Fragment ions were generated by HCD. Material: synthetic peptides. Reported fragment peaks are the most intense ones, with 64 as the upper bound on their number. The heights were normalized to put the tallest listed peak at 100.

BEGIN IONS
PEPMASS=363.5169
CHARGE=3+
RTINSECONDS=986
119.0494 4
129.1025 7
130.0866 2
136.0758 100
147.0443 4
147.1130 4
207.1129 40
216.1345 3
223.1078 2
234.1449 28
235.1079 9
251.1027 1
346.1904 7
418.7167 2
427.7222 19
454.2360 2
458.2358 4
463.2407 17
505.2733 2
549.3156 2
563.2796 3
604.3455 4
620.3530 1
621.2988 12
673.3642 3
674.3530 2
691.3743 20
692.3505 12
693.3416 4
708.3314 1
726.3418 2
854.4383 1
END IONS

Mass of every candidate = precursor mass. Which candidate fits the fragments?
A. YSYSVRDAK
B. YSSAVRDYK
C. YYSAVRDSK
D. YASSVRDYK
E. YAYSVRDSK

Final answer: E, YAYSVRDSK.

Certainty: very strong
Peak identities: y(1) (147.1130) | y(2) (234.1449) | y(4) (505.2733) | y(5) (604.3455) | y(6) (691.3743) | y(6)²⁺ (346.1904) | y(7) (854.4383) | y(7)²⁺ (427.7222) | y(8)²⁺ (463.2407) | b(2) (235.1079) | y(1)-H2O (129.1025) | y(1)-NH3 (130.0866) | y(2)-H2O (216.1345) | y(6)-H2O (673.3642) | y(6)-NH3 (674.3530) | y(7)-H2O²⁺ (418.7167) | y(8)-H2O²⁺ (454.2360) | a(2) (207.1129) | int. YS-CO (223.1078) | int. YS (251.1027) | int. SVRD (458.2358) | Y immonium (136.0758)